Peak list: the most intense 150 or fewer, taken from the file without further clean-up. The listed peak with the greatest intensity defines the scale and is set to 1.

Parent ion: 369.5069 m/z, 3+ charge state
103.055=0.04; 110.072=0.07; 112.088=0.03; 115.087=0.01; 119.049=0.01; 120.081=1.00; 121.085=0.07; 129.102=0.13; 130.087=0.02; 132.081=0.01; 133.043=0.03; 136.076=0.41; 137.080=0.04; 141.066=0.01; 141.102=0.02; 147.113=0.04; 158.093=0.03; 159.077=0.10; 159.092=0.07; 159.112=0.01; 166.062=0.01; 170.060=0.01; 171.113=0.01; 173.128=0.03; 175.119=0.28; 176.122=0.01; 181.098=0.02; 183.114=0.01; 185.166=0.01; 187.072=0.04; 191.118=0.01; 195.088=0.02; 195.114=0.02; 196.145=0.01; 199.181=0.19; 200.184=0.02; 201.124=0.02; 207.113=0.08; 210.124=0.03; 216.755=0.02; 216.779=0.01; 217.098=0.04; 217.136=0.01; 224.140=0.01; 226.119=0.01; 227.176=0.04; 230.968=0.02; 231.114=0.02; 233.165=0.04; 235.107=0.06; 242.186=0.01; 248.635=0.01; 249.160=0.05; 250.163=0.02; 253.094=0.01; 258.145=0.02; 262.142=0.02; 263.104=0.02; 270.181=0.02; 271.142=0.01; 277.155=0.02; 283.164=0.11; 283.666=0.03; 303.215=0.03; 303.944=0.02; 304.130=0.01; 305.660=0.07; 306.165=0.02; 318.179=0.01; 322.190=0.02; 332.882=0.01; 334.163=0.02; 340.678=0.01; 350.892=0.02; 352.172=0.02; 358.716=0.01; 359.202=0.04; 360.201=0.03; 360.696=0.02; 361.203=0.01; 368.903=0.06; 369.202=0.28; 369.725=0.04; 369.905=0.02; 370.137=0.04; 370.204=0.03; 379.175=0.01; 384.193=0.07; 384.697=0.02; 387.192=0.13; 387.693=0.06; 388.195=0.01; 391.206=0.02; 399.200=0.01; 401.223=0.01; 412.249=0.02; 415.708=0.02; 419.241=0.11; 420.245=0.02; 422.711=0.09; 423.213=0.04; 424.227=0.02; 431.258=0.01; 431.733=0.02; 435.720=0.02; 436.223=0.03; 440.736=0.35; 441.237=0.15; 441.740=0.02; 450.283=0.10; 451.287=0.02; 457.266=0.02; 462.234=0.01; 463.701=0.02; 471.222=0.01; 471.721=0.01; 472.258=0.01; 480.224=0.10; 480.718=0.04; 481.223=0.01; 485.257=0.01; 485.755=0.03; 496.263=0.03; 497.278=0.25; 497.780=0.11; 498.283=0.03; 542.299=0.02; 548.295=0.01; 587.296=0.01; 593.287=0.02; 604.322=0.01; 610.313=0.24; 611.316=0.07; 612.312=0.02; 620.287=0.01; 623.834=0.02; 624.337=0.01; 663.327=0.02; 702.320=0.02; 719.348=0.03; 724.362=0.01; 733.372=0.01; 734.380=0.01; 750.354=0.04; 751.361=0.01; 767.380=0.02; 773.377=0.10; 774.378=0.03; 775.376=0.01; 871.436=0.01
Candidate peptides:
1. FDAYC[+57.0215]FKR (prob. 99%)
Mods: carbamidomethylation on C5 | Precursor error: -2.4 ppm | Explained intensity: 45% | Bond coverage: 7 of 7 | Source protein: Versican (Vcan, Q8BS97) | Order not shown by the fragments: none
What each peak is:
  175.119 y(1)
  303.215 y(2)
  450.283 y(3)
  610.313 y(4)
  305.660 y(4)^2
  773.377 y(5)
  387.192 y(5)^2
  422.711 y(6)^2
  480.224 y(7)^2
  263.104 b(2)
  158.093 y(1)-NH3
  593.287 y(4)-NH3
  471.222 y(7)-H2O^2
  235.107 a(2)
  159.077 internal DA-CO
  187.072 internal DA
  112.088 immonium R-NH3
  120.081 immonium F
  133.043 immonium C(cam)
  136.076 immonium Y
  121.085 immonium F M+1
  137.080 immonium Y M+1
  176.122 y(1) M+1
  306.165 y(4)^2 M+1
  387.693 y(5)^2 M+1
  388.195 y(5)^2 M+2
  423.213 y(6)^2 M+1
  451.287 y(3) M+1
  471.721 y(7)-H2O^2 M+1
  611.316 y(4) M+1
  774.378 y(5) M+1
  775.376 y(5) M+2

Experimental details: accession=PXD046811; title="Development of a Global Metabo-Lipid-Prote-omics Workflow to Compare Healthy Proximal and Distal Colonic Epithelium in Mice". The sample derives from Mus musculus. Proximal and distal colonic epithelium of healthy wild-type mice were compared using a combined metabolomics, lipidomics and proteomics workflow. Each colon region was sampled from four mice in three biopsies each. The proteomics data are label-free. Sample conditions: genotype: wild type; health: healthy. Proteolysis was carried out with trypsin. Mass spectrometer Q Exactive HF-X, fragmentation HCD.